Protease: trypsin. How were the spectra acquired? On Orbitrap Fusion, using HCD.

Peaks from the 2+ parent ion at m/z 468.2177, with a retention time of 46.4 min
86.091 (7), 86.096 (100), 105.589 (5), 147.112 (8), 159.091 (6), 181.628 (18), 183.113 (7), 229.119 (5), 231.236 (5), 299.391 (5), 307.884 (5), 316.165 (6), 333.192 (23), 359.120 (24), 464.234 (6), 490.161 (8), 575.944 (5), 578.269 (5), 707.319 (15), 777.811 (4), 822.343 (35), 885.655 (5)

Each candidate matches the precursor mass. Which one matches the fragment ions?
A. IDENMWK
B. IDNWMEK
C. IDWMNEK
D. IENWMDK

(A)
Number of matched b and y ions: 7 for A, 4 for B, 4 for C and 2 for D.

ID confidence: firm, 99%
Identified fragments: 86.096 imm L/I, 147.112 y1, 159.091 imm W, 229.119 b2, 316.165 y2-NH3, 333.192 y2, 359.120 int DEN, 464.234 y3, 490.161 int DENM, 578.269 y4, 707.319 y5, 822.343 y6